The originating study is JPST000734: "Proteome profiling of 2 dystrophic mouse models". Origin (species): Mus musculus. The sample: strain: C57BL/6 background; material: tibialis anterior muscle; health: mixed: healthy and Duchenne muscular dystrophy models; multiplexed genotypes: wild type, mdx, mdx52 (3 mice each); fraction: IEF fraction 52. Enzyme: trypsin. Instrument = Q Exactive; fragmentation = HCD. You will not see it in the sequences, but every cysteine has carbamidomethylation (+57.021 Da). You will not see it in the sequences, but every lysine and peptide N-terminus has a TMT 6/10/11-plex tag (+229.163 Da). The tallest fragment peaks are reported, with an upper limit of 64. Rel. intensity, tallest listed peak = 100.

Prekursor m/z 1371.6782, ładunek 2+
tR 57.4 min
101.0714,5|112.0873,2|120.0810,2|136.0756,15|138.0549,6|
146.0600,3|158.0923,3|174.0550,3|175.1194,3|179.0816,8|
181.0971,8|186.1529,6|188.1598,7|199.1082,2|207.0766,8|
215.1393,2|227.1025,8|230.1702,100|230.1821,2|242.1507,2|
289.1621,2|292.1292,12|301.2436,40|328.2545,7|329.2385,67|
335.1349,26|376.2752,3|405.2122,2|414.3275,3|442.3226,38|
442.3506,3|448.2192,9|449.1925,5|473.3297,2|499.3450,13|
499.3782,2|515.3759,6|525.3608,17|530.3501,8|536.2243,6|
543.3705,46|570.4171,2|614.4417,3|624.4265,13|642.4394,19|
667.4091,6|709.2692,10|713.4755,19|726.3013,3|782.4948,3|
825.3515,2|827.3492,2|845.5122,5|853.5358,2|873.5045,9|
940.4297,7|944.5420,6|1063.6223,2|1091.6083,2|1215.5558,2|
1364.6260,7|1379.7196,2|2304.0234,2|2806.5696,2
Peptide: VLTVACAFTGEPTPEITW[Trp->Kynurenin]SCGGR 0.90
Modifications: oxidation to kynurenine on W18
Elemental formula: C116[13C]4H189N30[15N]O38S2
Matched intensity: 75%
Cleavages seen: 16 of 22
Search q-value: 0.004
Taxon: Mus musculus
Fragment assignments: 112.0873 Imm-R-17 | 120.0810 Imm-F | 158.0923 y1-17 | 175.1194 y1 | 181.0971 PT-18 internal | 199.1082 PT internal | 215.1393 LT internal | 227.1025 EP internal | 230.1702 whole tag | 289.1621 y3 | 292.1292 TW[Trp->Kynurenin] internal | 301.2436 a1 | 329.2385 b1 | 405.2122 ITW[Trp->Kynurenin] internal | 414.3275 a2 | 442.3226 b2 | 449.1925 y4 | 515.3759 a3 | 525.3608 b3-18 | 536.2243 y5 | 543.3705 b3 | 614.4417 a4 | 624.4265 b4-18 | 642.4394 b4 | 709.2692 y6-17 | 713.4755 b5 | 726.3013 y6 | 827.3492 y7 | 845.5122 a6 | 873.5045 b6 | 940.4297 y8 | 944.5420 b7 | 1063.6223 a8 | 1091.6083 b8 | 1364.6260 y12